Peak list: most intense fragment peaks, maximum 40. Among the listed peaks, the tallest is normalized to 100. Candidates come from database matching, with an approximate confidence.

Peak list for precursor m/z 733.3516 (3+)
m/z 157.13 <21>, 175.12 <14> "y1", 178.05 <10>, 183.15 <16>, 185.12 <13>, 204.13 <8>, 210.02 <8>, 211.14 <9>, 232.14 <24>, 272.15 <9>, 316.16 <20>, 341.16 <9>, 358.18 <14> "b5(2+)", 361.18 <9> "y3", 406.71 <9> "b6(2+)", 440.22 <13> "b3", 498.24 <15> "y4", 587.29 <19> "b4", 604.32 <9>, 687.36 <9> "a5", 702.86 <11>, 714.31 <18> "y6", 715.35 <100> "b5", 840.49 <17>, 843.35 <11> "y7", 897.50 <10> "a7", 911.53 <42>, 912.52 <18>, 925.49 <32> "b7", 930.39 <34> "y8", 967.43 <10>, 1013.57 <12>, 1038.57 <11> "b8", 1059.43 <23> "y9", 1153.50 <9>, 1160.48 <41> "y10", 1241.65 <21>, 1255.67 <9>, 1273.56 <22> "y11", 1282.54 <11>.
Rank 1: (cam)-RPEFQPLLTESESEHGER
How sure: 0.65
Alternatives: RPE(cam)FQPLLTESESEHGER - 0.10; none of these - 0.25
These differ only in where the modification sits.
Measured neutral mass: 2197.033 Da

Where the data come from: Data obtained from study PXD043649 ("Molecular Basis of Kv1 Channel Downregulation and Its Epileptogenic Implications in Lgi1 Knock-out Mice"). The biological source of the sample is Mus musculus. Sample details: extract: anti-Kv1.2 immunoprecipitate (CHAPS-solubilised). Peptides were generated by digestion with trypsin. Spectrometer: Q Exactive.